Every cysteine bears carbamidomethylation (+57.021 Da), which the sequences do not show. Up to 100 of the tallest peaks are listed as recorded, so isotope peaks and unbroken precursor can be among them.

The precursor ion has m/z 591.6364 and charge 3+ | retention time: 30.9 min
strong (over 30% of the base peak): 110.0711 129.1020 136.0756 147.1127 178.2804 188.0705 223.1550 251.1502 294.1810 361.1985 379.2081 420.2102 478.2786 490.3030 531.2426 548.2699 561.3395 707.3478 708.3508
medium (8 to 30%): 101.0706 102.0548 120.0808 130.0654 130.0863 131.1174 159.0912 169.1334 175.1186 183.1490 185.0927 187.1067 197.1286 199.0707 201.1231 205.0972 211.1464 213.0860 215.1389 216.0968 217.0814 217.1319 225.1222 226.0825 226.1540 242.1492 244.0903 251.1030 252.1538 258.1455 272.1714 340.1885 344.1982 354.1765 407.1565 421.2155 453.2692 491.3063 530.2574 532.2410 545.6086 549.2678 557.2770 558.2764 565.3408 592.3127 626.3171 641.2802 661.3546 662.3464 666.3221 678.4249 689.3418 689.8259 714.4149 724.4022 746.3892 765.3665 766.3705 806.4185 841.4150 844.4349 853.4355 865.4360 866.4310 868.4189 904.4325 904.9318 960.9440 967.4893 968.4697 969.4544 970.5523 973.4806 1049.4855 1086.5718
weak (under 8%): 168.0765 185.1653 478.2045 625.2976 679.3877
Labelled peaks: 147.1127 [y(1)]; 294.1810 [y(2)]; 197.1286 [y(3)++]; 490.3030 [y(4)]; 561.3395 [y(5)]; 724.4022 [y(6)]; 967.4893 [y(8)]; 251.1502 [b(2)]; 379.2081 [b(3)]; 478.2786 [b(4)]; 707.3478 [b(6)]; 354.1765 [b(6)++]; 806.4185 [b(7)]; 129.1020 [y(1)-H2O]; 130.0863 [y(1)-NH3]; 361.1985 [b(3)-H2O]; 689.3418 [b(6)-H2O]; 223.1550 [a(2)]; 216.0968 [NE-CO internal]; 226.0825 [NE-H2O internal]; 242.1492 [IQ internal]; 244.0903 [NE internal]; 344.1982 [PVF internal]; 407.1565 [NEY internal]; 101.0706 [imm. Q]; 102.0548 [imm. E]; 110.0711 [imm. H]; 120.0808 [imm. F]; 136.0756 [imm. Y]; 252.1538 [b(2) isotope]; 491.3063 [y(4) isotope]; 708.3508 [b(6) isotope]
Candidate: HIQVNDVNEYAPVFK
Posterior probability: 99%
Alternative assignments: none found
Elemental formula: C81H121N21O24 | Calculated monoisotopic mass: 1771.8893 Da | Explained intensity: 50% | Bonds covered: 11 of 14 | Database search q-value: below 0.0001 | Protein match: Calsyntenin-1 (CLSTN1, O94985) | Protein positions: 151-165 | Specificity: one end was not made by the enzyme

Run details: Taxon: Homo sapiens. Sample conditions: material: conditioned medium; strain: follower subpopulation. The proteins had been digested by trypsin. Which instrument and fragmentation? Thermo Orbitrap Fusion Lumos Tribrid and HCD.